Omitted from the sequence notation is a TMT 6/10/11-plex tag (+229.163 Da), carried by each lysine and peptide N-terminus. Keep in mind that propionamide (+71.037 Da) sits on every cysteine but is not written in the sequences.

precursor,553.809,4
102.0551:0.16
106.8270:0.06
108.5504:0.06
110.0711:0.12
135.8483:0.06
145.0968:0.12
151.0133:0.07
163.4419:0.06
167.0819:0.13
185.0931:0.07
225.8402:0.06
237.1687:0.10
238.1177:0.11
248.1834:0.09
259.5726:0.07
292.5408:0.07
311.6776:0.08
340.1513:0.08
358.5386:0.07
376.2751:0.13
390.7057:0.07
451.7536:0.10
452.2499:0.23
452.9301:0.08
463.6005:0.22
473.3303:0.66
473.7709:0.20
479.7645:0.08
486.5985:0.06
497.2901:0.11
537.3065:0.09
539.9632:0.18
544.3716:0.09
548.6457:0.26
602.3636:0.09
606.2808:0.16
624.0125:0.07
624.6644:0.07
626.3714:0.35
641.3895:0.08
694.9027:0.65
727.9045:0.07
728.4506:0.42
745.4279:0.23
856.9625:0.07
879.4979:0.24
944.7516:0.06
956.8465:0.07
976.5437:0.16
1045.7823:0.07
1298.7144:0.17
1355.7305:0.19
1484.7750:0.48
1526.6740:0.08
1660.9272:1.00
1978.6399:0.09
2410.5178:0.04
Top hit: TQPVHSPPPQGEPSAPK (confidence 99%)
Modified residues: only the fixed ones
Bond coverage: 9 of 16
Protein's organism: Mus musculus
Precursor neutral mass: 2211.207 Da
Stretches of unproven order: T1-S6, P9-Q10, P13-S14
What each peak is: {"376.2751": "y1", "473.3303": "y2", "237.1687": "y2^2+", "544.3716": "y3", "728.4506": "y5", "879.4979": "b6", "976.5437": "b7", "537.3065": "b8^2+", "1298.7144": "b10", "1355.7305": "b11", "1484.7750": "b12", "479.7645": "b7-18^2+", "102.0551": "immonium E", "110.0711": "immonium H"}

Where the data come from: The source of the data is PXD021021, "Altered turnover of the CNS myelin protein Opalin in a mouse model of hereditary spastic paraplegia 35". Sampled organism(s): Mus musculus. The sample: material: brain myelin; mixed conditions: wild type and FA2H knockout at 6, 13 and 17 months. Protein cleavage by trypsin. The mass spectrometer was LTQ Orbitrap Velos. The software merged each recognised isotope cluster into one peak at charge 1.